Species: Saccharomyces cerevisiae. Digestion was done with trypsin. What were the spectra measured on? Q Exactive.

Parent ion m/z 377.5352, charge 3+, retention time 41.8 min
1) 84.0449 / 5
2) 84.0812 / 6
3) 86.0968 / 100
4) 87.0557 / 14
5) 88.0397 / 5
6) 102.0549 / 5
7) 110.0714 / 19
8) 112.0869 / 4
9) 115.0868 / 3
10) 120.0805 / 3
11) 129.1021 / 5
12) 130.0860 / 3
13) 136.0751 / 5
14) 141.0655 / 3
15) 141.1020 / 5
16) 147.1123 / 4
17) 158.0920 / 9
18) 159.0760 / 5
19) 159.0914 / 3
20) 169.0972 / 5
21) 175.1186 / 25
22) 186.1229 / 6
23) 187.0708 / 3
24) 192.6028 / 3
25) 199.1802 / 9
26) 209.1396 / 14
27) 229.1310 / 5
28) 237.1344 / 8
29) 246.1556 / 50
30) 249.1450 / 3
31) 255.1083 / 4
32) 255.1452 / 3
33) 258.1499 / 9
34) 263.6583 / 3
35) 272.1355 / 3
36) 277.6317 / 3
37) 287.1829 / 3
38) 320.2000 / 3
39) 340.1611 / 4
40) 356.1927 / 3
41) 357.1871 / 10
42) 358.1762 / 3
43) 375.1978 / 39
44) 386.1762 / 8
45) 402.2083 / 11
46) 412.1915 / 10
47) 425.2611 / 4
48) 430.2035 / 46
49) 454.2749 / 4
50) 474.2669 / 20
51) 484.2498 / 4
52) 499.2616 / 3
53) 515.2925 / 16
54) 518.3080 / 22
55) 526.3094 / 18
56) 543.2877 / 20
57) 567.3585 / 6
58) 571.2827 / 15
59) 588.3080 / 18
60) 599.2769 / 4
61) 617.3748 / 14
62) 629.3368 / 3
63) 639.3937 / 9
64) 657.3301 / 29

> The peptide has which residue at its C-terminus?
R, arginine.

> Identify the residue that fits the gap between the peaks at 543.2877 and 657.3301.
Measured gap 114.0424 versus residue mass 114.0429: a match to asparagine (N).

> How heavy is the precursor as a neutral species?
It comes to 1129.584 Da, via (m/z − 1.00728) × 3.

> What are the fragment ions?
84.04 is immonium E-H2O, 86.10 is immonium L/I, 87.06 is immonium N, 88.04 is a1, 102.05 is immonium E, 112.09 is immonium R-NH3, 141.07 is internal GT-H2O, 158.09 is y1-NH3, 159.08 is internal GT, 175.12 is y1, 229.13 is y2-NH3, 246.16 is y2, 255.11 is b2-NH3, 272.14 is b2, 357.19 is y3-H2O, 375.20 is y3, 402.21 is a4, 412.19 is b4-H2O, 430.20 is b4, 474.27 is y4, 515.29 is a5, 543.29 is b5, 571.28 is y5-NH3, 588.31 is y5, 629.34 is a6, 657.33 is b6

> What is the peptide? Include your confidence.
1) DRGTINVEAR, 99%

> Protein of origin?
Phosphatidylethanolamine N-methyltransferase (CHO2, P05374), residues 18 to 27.

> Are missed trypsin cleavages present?
Missed after R2; count 1.